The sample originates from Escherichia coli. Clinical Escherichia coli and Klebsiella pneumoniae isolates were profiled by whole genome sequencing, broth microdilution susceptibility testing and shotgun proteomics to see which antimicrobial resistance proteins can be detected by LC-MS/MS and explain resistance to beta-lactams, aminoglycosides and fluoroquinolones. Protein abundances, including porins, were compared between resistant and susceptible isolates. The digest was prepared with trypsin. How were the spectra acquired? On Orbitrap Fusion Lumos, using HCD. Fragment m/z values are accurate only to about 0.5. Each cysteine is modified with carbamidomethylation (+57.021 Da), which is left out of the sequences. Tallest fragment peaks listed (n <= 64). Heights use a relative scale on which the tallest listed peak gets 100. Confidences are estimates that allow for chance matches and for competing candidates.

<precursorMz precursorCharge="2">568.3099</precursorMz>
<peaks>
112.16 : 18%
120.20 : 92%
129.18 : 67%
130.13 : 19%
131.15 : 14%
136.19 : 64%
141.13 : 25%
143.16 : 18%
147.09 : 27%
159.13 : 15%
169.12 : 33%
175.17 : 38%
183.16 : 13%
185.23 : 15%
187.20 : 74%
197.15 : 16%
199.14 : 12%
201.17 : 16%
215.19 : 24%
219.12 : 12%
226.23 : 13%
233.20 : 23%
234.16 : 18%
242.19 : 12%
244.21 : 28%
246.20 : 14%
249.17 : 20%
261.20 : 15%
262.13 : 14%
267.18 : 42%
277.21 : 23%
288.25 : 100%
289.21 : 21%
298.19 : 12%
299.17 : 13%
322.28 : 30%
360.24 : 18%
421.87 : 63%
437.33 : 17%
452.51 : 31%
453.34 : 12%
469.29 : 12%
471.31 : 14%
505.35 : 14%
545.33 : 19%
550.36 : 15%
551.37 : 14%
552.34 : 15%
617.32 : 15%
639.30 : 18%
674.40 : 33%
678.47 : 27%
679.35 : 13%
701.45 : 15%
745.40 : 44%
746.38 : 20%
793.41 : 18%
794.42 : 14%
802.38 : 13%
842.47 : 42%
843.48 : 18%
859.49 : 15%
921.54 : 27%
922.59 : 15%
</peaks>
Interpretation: TLQDKFDLR [very strong, 99%]
PTMs: none; Molecular formula: C50H82N14O16; Error: +1.7 ppm; Explained intensity: 29%; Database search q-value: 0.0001; From protein: Trk system potassium uptake protein TrkA (trkA, P0AGJ0); Location: 38-46; Species: Escherichia coli
Assigned peaks:
| m/z | ion |
|---|---|
| 120.20 | immonium F |
| 175.17 | y1 |
| 187.20 | a2 |
| 197.15 | b2-H2O |
| 215.19 | b2 |
| 288.25 | y2 |
| 550.36 | y4 |
| 678.47 | y5 |
| 679.35 | y5 M+1 |
| 793.41 | y6 |
| 921.54 | y7 |
| 922.59 | y7 M+1 |